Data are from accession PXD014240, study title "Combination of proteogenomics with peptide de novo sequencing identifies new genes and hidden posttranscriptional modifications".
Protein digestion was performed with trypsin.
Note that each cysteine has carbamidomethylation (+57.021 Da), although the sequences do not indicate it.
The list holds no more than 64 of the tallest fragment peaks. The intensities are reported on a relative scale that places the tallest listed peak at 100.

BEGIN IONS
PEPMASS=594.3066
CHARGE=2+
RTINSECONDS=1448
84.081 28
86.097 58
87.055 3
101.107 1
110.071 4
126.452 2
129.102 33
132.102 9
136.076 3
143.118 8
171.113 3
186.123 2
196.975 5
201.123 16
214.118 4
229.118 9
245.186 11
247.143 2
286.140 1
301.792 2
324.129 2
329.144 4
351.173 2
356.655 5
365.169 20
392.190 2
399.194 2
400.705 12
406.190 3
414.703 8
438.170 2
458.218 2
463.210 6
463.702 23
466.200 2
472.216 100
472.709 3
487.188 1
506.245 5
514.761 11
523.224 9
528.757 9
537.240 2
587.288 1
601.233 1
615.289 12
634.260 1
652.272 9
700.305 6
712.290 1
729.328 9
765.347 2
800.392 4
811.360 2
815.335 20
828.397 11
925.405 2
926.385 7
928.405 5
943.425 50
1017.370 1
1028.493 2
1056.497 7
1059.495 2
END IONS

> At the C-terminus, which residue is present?
Leucine or isoleucine, symbol L/I.

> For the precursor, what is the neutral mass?
Evaluating 2 × (m/z − 1.00728) gives 1186.599 Da.

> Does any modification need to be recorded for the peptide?
None.

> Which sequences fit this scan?
KYEGHNVDIL
Probability: 99%

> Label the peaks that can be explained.
132.102 -> y1, 245.186 -> y2, 1059.495 -> y9, 615.289 -> b5, 729.328 -> b6, 365.169 -> b6²⁺, 828.397 -> b7, 414.703 -> b7²⁺, 943.425 -> b8, 472.216 -> b8²⁺, 1056.497 -> b9, 528.757 -> b9²⁺, 356.655 -> b6-NH3²⁺, 406.190 -> b7-NH3²⁺, 925.405 -> b8-H2O, 926.385 -> b8-NH3, 463.210 -> b8-H2O²⁺, 463.702 -> b8-NH3²⁺, 101.107 -> a1, 587.288 -> a5, 186.123 -> int(NV-CO), 201.123 -> int(DI-CO), 214.118 -> int(NV), 229.118 -> int(DI), 324.129 -> int(EGH), 329.144 -> int(NVD), 438.170 -> int(EGHN), 466.200 -> int(HNVD), 84.081 -> immonium K-NH3, 86.097 -> immonium L/I, 87.055 -> immonium N, 110.071 -> immonium H, 136.076 -> immonium Y

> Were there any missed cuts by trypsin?
1; cleavage was missed after K1.

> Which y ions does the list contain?
y1, y2 and y9.

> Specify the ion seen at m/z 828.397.
That's b7 at m/z 828.397, in other words the first 7 residues (KYEGHNV), charge 1+.